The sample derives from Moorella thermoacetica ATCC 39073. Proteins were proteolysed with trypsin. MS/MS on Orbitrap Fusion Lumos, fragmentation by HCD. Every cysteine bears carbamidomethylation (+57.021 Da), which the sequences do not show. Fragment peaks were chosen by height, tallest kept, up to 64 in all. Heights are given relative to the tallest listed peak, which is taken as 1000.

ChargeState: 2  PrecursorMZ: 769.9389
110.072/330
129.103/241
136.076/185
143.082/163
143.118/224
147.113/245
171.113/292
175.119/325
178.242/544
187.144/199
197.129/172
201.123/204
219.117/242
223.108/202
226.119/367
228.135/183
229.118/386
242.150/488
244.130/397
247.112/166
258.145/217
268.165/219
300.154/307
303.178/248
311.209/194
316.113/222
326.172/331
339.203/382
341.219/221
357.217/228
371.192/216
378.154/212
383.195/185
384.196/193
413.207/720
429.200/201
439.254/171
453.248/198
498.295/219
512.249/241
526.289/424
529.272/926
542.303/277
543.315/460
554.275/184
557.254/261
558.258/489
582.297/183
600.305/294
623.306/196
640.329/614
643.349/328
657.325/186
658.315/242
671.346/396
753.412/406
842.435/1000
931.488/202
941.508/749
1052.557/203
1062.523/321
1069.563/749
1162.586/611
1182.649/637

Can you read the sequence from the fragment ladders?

The neutral mass calculated from the precursor m/z 769.9389 and charge 2+ is 1537.863 Da.

For the y series, read from the C-terminus and start from water plus a proton (19.018):
y1 175.119: +156.101 = R
y(n) 303.178: +128.059 = a gap that may be Q, or A + G (this step gives no order)
y(n) 529.272: +226.094 = a gap that may be E + P (this step gives no order)
y(n) 658.315: +129.043 = E
y(n) 842.435: +184.120 = a gap that may be A + L/I (this step gives no order)
y(n) 941.508: +99.073 = V
y(n) 1069.563: +128.055 = Q
y(n) 1182.649: +113.086 = L/I
Beyond the last y ion, up to the whole peptide (MH+): 356.22 = an unassigned stretch

Beginning at a proton (1.007), read the b ions from the N-terminus:
b2 143.082: +142.075 = a mass that would fit A + A
b3 244.130: +101.048 = T
b4 357.217: +113.087 = L/I

Partial sequence: <gap 142.075>TLLQV<gap 184.120>E<gap 226.094><gap 128.059>R. Leu and Ile weigh the same, so both are written L.

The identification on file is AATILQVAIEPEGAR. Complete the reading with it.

142.075: AA, 142.074 by calculation
184.120: AI, 184.121 by calculation
226.094: PE, 226.095 by calculation
128.059: GA, 128.059 by calculation
The whole peptide comes to 1537.846 Da, against 1537.863 measured.

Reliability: good, 90%
Peak assignments:
  143.082 b2
  175.119 y1
  226.119 b3-H2O
  244.130 b3
  303.178 y3
  339.203 b4-H2O
  341.219 internal LQV
  357.217 b4
  413.207 y8-NH3^2
  512.249 y5-NH3
  529.272 y5
  658.315 y6
  842.435 y8
  941.508 y9
  1069.563 y10
  1182.649 y11